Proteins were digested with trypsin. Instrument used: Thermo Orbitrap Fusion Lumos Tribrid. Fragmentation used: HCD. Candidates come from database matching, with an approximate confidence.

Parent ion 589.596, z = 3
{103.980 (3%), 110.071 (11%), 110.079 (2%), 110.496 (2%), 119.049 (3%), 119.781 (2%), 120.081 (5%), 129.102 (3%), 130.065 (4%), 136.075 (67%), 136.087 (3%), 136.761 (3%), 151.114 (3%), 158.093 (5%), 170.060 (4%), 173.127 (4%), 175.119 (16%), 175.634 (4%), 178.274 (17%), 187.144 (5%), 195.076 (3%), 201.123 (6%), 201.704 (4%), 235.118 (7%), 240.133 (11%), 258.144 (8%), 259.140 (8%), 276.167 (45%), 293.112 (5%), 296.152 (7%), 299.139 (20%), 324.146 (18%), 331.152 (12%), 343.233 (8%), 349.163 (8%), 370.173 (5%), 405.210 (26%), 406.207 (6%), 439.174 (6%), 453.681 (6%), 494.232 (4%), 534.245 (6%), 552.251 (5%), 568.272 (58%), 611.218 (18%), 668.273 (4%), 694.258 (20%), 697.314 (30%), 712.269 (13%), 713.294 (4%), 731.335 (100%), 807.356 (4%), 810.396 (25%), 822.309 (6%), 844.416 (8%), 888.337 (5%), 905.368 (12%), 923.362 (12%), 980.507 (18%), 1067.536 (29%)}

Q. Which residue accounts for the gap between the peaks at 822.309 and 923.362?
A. The distance between the peaks is 101.053, which fits the residue mass of threonine (T), 101.048.

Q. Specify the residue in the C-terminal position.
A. Arginine, i.e. R.

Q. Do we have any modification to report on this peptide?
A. No, nothing to report.

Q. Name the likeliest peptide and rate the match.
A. NPHWDGDTIYYETR
Probability: 0.99
Next best: none

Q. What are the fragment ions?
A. 175.12 = y1; 276.17 = y2; 405.21 = y3; 568.27 = y4; 731.34 = y5; 844.42 = y6; 349.16 = b3; 822.31 = b7; 923.36 = b8; 158.09 = y1-NH3; 259.14 = y2-NH3; 195.08 = b2-NH3; 331.15 = b3-H2O; 235.12 = PH internal; 293.11 = YE internal; 296.15 = HW-CO internal; 324.15 = HW internal; 439.17 = HWD internal; 110.07 = imm. H; 136.08 = imm. Y